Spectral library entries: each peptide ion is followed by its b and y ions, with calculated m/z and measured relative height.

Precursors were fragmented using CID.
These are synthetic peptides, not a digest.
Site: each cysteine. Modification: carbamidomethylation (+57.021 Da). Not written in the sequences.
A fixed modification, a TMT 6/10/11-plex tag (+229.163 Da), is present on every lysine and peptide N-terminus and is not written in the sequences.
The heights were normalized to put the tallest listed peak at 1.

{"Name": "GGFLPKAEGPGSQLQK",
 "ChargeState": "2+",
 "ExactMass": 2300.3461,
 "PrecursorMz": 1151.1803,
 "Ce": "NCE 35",
 "Mz": [1958.15, 1926.08, 1811.08, 1798.03, 1697.99, 1684.94, 1600.94, 1556.88, 1469.85, 1315.78, 1258.76, 1243.68, 1172.65, 1129.71, 1058.68, 1043.60, 1008.09, 986.58, 979.58, 963.55, 906.04, 899.52, 889.53, 849.50, 842.97, 832.51, 800.97, 778.95, 745.48, 701.42, 629.88, 622.35, 617.42, 604.37, 504.33, 491.28, 376.28, 344.21],
 "I": [0.03, 0.19, 0.08, 0.10, 0.95, 0.10, 0.07, 0.04, 0.09, 0.19, 0.70, 0.32, 0.18, 0.31, 0.29, 1.00, 0.20, 0.27, 0.04, 0.21, 0.17, 0.07, 0.04, 0.87, 0.05, 0.07, 0.01, 0.05, 0.05, 0.03, 0.02, 0.01, 0.11, 0.36, 0.08, 0.27, 0.11, 0.03],
 "assignment": ["y14", "b15", "y13", "b14", "y12", "b13", "y11", "b12", "b11", "b9", "b8", "y10", "y9", "b7", "b6", "y8", "y15^2", "y7", "y14^2", "b15^2", "y13^2", "b14^2", "y6", "y12^2", "b13^2", "y5", "y11^2", "b12^2", "y4", "b5", "b8^2", "y10^2", "y3", "b4", "y2", "b3", "y1", "b2"]}

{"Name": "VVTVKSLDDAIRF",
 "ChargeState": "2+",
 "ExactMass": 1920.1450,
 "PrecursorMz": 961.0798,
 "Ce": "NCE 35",
 "Mz": [1599.97, 1592.92, 1493.85, 1486.89, 1415.85, 1392.80, 1300.82, 1293.74, 1185.80, 1072.71, 985.68, 936.48, 878.54, 849.45, 800.49, 796.96, 747.43, 743.95, 736.36, 708.43, 696.91, 650.92, 647.37, 628.42, 621.34, 593.40, 536.86, 529.35, 506.31, 435.27, 428.31, 329.24, 322.19],
 "I": [0.05, 0.19, 0.18, 0.03, 0.78, 0.07, 1.00, 0.16, 0.06, 0.06, 0.18, 0.15, 0.29, 0.05, 0.12, 0.16, 0.08, 0.09, 0.07, 0.21, 0.02, 0.14, 0.03, 0.07, 0.80, 0.02, 0.01, 0.09, 0.70, 0.02, 0.12, 0.11, 0.02],
 "assignment": ["b11", "y12", "y11", "b10", "b9", "y10", "b8", "y9", "b7", "b6", "b5", "y8", "b12^2", "y7", "b11^2", "y12^2", "y11^2", "b10^2", "y6", "b9^2", "y10^2", "b8^2", "y9^2", "b4", "y5", "b7^2", "b6^2", "b3", "y4", "y3", "b2", "b1", "y2"]}

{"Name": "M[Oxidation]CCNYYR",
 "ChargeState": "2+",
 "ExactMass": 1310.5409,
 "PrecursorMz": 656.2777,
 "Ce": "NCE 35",
 "Mz": [1137.44, 974.37, 935.35, 811.31, 775.32, 697.27, 615.29, 537.24, 501.25, 468.18, 388.16, 377.21, 338.18],
 "I": [0.53, 0.69, 0.47, 0.38, 0.16, 0.12, 1.00, 0.29, 0.43, 0.04, 0.06, 0.29, 0.09],
 "assignment": ["b6", "b5", "y6", "b4", "y5", "b3", "y4", "b2", "y3", "y6^2", "y5^2", "b1", "y2"]}

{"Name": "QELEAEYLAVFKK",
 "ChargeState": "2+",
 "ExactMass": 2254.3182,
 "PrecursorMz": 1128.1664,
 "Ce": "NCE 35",
 "Mz": [1898.10, 1880.06, 1769.06, 1655.98, 1526.93, 1522.80, 1455.90, 1375.73, 1326.85, 1276.66, 1205.63, 1163.79, 1092.54, 1050.71, 979.67, 949.56, 940.53, 929.48, 885.03, 880.60, 828.49, 800.44, 763.97, 733.53, 729.40, 728.45, 663.93, 600.36, 487.27, 376.28, 358.23],
 "I": [0.09, 0.14, 0.12, 0.17, 0.39, 0.10, 0.28, 0.40, 0.45, 0.49, 0.50, 0.35, 0.43, 1.00, 0.37, 0.13, 0.26, 0.55, 0.11, 0.62, 0.02, 0.30, 0.08, 0.27, 0.44, 0.07, 0.02, 0.21, 0.22, 0.10, 0.06],
 "assignment": ["y12", "b12", "y11", "y10", "y9", "b11", "y8", "b10", "y7", "b9", "b8", "y6", "b7", "y5", "y4", "y12^2", "b12^2", "b6", "y11^2", "y3", "y10^2", "b5", "y9^2", "y2", "b4", "y8^2", "y7^2", "b3", "b2", "y1", "b1"]}

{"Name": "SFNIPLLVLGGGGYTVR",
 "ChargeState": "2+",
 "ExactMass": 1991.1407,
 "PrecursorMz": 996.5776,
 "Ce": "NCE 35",
 "Mz": [1818.04, 1718.97, 1675.95, 1617.92, 1528.88, 1414.84, 1397.84, 1340.81, 1301.76, 1283.79, 1226.77, 1204.70, 1113.69, 1091.62, 1014.62, 978.54, 901.53, 879.47, 788.45, 766.38, 709.36, 691.40, 652.34, 578.31, 464.27, 317.20],
 "I": [0.02, 0.01, 0.05, 0.01, 0.07, 0.07, 0.01, 0.01, 1.00, 0.04, 0.06, 0.03, 0.12, 0.06, 0.10, 0.10, 0.08, 0.16, 0.01, 0.12, 0.03, 0.40, 0.01, 0.45, 0.06, 0.03],
 "assignment": ["b16", "b15", "y16", "b14", "y15", "y14", "b12", "b11", "y13", "b10", "b9", "y12", "b8", "y11", "b7", "y10", "b6", "y9", "b5", "y8", "y7", "b4", "y6", "b3", "b2", "b1"]}

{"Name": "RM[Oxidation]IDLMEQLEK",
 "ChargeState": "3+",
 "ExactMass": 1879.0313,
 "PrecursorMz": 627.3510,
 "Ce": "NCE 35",
 "Mz": [1119.63, 875.50, 752.89, 747.89, 746.46, 688.37, 631.83, 567.80, 505.32, 503.27, 381.21, 376.28],
 "I": [0.33, 0.22, 0.33, 0.11, 0.33, 0.56, 0.22, 0.33, 1.00, 0.11, 0.56, 0.44],
 "assignment": ["y7", "y5", "b10^2", "y10^2", "y4", "b9^2", "b8^2", "b7^2", "y2", "b6^2", "b4^2", "y1"]}

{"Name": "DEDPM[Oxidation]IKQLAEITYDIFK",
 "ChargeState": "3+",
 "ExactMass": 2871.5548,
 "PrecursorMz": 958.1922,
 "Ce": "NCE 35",
 "Mz": [1441.81, 1328.73, 1264.69, 1257.69, 1249.15, 1200.17, 1175.62, 1142.66, 1128.65, 1119.07, 1015.57, 980.03, 929.51, 914.52, 872.96, 808.44, 772.92, 751.46, 716.38, 652.35, 636.43, 589.27, 523.34, 474.24, 376.28, 345.20],
 "I": [0.05, 0.19, 0.05, 0.14, 0.10, 0.05, 0.14, 0.62, 0.19, 0.43, 0.33, 0.05, 0.33, 0.24, 0.19, 0.14, 0.14, 0.14, 0.10, 0.05, 0.38, 1.00, 0.19, 0.10, 0.10, 0.05],
 "assignment": ["y10", "y9", "y17^2", "y8", "b17^2", "y16^2", "b16^2", "y15^2", "y7", "b15^2", "y6", "b13^2", "b12^2", "y5", "b11^2", "b10^2", "b9^2", "y4", "b8^2", "b7^2", "y3", "b3", "y2", "b2", "y1", "b1"]}

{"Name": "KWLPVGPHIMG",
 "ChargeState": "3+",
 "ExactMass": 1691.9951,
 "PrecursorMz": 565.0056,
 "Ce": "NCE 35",
 "Mz": [807.42, 743.97, 687.43, 618.90, 570.37, 541.86, 443.80, 387.26],
 "I": [0.06, 0.09, 1.00, 0.16, 0.16, 0.22, 0.22, 0.06],
 "assignment": ["y8", "b9^2", "b8^2", "b7^2", "b6^2", "b5^2", "b3^2", "b2^2"]}

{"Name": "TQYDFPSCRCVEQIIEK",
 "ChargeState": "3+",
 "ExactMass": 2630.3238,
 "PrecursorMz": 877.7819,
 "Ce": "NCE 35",
 "Mz": [1384.65, 1247.69, 1228.55, 1151.06, 1128.53, 1087.66, 1064.01, 1007.47, 1005.50, 988.59, 950.93, 947.99, 886.90, 884.44, 859.55, 825.93, 822.38, 782.41, 737.37, 731.49, 702.40, 692.83, 622.34, 618.40, 505.32, 459.28, 376.28, 331.22],
 "I": [0.06, 0.02, 0.04, 0.04, 0.08, 0.05, 0.05, 0.05, 0.03, 0.03, 0.05, 1.00, 0.02, 0.04, 0.08, 0.04, 0.01, 0.01, 0.56, 0.04, 0.02, 0.03, 0.02, 0.08, 0.05, 0.03, 0.06, 0.02],
 "assignment": ["b9", "y8", "b8", "y16^2", "b16^2", "y7", "b15^2", "b14^2", "y14^2", "y6", "b13^2", "y13^2", "b12^2", "b5", "y5", "y11^2", "b11^2", "y10^2", "b4", "y4", "y9^2", "b9^2", "b3", "y3", "y2", "b2", "y1", "b1"]}

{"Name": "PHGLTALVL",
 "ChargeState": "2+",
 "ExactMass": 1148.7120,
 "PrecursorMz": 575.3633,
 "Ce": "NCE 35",
 "Mz": [919.56, 806.47, 735.44, 634.39, 509.82, 460.28, 403.74, 368.22, 231.17],
 "I": [0.09, 0.04, 0.01, 0.02, 0.74, 1.00, 0.32, 0.01, 0.02],
 "assignment": ["b7", "b6", "b5", "b4", "b8^2", "b7^2", "b6^2", "b5^2", "y2"]}

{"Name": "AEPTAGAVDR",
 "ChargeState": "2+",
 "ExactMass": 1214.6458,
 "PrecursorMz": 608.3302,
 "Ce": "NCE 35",
 "Mz": [1041.54, 926.51, 915.45, 827.45, 786.41, 756.41, 699.39, 689.36, 628.35, 588.31, 527.30, 517.27, 460.25, 430.25, 389.21, 301.21, 290.15, 175.12],
 "I": [0.75, 0.16, 0.18, 0.25, 1.00, 0.13, 0.11, 0.03, 0.06, 0.05, 0.04, 0.06, 0.01, 0.80, 0.02, 0.20, 0.02, 0.11],
 "assignment": ["b9", "b8", "y9", "b7", "y8", "b6", "b5", "y7", "b4", "y6", "b3", "y5", "y4", "b2", "y3", "b1", "y2", "y1"]}

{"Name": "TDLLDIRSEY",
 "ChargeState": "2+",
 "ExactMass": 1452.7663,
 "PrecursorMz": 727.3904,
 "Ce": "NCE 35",
 "Mz": [1123.56, 1008.54, 900.52, 895.45, 787.44, 782.37, 672.41, 667.34, 636.85, 572.33, 559.33, 554.26, 528.82, 504.77, 446.24, 331.22],
 "I": [0.02, 0.11, 0.02, 0.01, 1.00, 0.01, 0.05, 0.99, 0.15, 0.01, 0.04, 0.01, 0.05, 0.03, 0.15, 0.01],
 "assignment": ["y9", "y8", "b6", "y7", "b5", "y6", "b4", "y5", "b9^2", "b8^2", "b3", "y4", "b7^2", "y8^2", "b2", "b1"]}